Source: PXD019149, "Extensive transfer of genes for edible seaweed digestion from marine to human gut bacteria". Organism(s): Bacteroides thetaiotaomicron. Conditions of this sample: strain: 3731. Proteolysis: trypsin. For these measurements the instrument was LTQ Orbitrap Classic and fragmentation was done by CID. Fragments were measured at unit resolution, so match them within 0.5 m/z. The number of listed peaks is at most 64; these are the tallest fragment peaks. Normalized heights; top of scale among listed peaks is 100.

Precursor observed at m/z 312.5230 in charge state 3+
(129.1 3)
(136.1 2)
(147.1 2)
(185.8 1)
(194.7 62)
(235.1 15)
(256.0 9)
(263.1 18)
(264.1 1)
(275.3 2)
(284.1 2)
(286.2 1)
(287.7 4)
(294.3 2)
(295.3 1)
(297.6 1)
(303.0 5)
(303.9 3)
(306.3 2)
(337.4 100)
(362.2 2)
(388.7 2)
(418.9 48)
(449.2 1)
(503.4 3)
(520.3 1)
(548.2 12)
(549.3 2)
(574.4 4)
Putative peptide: VYVADIKK (99%)
Mods: none
Formula: C44H74N10O12
Calculated monoisotopic mass: 934.5488 Da
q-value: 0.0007
Order taken from the database: none
Fragment assignments:
129.1,y1-H2O
136.1,imm. Y
147.1,y1
194.7,y3++
235.1,a2
263.1,b2
275.3,y2
287.7,y5++
337.4,y6++
418.9,y7++
503.4,y4
548.2,b5
549.3,b5 13C
574.4,y5